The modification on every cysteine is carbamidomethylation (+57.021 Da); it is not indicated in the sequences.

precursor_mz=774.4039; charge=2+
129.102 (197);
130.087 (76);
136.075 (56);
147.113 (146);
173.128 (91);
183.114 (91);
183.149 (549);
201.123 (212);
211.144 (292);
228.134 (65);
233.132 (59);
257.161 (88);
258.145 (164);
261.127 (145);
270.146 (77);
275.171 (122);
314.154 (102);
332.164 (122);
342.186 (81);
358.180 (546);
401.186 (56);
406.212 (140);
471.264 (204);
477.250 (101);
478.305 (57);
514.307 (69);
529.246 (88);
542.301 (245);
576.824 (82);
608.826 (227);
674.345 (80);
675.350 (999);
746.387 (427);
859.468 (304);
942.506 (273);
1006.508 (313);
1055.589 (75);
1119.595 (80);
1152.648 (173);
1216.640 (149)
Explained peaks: 147.113: y(1), 275.171: y(2), 406.212: y(3), 477.250: y(4), 675.350: y(6), 746.387: y(7), 859.468: y(8), 1006.508: y(9), 1119.595: y(10), 1216.640: y(11), 608.826: y(11)^2, 674.345: y(12)^2, 201.123: b(2), 332.164: b(3), 542.301: b(5), 129.102: y(1)-H2O, 130.087: y(1)-NH3, 257.161: y(2)-H2O, 258.145: y(2)-NH3, 942.506: y(9)-CH4SO, 1055.589: y(10)-CH4SO, 1152.648: y(11)-CH4SO, 576.824: y(11)-CH4SO^2, 183.114: b(2)-H2O, 314.154: b(3)-H2O, 173.128: a(2), 514.307: a(5), 183.149: int(PI-CO), 211.144: int(PI), 233.132: int(IM(ox)-CO), 261.127: int(IM(ox)), 270.146: int(APT), 342.186: int(MPI), 358.180: int(PIM(ox)), 401.186: int(PTAM), 471.264: int(PIM(ox)L), 529.246: int(PTAMQ)
Assignment: ISMPIM(ox)LAPTAMQK (low, 50%); ISMPIM(ox)IAPTAMQK (low, 50%)
I/L variants: identical fragment masses.

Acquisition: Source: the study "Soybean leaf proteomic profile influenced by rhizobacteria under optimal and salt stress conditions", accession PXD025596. The origin of the sample is Glycine max. Digestion of the proteins employed trypsin. The peptides were measured on Q Exactive HF.